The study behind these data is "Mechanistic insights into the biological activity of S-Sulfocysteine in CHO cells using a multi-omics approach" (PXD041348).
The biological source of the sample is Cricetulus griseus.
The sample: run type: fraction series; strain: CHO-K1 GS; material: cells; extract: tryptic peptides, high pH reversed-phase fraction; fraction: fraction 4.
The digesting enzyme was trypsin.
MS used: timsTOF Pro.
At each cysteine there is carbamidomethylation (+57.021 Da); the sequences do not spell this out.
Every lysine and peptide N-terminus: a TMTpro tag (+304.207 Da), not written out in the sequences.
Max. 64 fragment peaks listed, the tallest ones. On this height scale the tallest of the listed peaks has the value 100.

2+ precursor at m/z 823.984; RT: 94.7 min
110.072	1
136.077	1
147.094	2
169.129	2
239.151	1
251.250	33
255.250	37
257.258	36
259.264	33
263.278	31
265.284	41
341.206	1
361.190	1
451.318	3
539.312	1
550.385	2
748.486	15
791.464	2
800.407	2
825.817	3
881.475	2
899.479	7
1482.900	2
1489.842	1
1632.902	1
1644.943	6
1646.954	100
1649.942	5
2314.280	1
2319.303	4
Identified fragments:
451.318: y1
550.385: y2
748.486: y4
539.312: b2
800.407: b5
899.479: b6
1646.954: precursor
Matches:
1. FSSSSVPTVK, probability 90%
Observed mass: 1645.953 Da; Residues whose order the peaks leave open: F1-S2, P7-T8